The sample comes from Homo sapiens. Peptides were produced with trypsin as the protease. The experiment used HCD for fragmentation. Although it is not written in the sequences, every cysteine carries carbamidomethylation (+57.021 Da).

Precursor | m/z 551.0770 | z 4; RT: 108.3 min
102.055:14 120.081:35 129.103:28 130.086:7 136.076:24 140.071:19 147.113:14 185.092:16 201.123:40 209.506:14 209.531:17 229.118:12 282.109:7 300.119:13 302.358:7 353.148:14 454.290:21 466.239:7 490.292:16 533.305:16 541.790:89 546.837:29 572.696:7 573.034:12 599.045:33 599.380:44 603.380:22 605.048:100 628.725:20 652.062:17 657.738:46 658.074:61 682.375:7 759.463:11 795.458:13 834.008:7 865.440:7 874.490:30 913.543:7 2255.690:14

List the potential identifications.
ETSAPLRQLLLALLQRNHK - almost certain, 99%

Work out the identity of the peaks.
{"605.048": "y(15)(3+)", "658.074": "y(17)(3+) 13C", "657.738": "y(17)(3+)", "546.837": "y(9)(2+)", "129.103": "y(1)-H2O", "603.380": "y(10)(2+)", "628.725": "y(16)(3+)", "490.292": "y(8)(2+)", "147.113": "y(1)", "102.055": "a(1)", "795.458": "y(6)", "300.119": "b(3)-H2O", "573.034": "y(14)(3+) 13C", "682.375": "y(5)", "572.696": "y(14)(3+)", "130.086": "y(1)-NH3"}

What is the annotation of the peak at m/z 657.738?
m/z 657.738 corresponds to y(17)(3+), i.e. the last 17 residues (SAPLRQLLLALLQRNHK), charge 3+.

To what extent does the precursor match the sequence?
The calculated value is m/z 551.0774, and the resulting error is -0.7 ppm.

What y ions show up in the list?
y1, y5, y6, y8, y9, y10, y14, y15, y16 and y17.

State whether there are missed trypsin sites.
Missed sites: 2, after R7 and R16.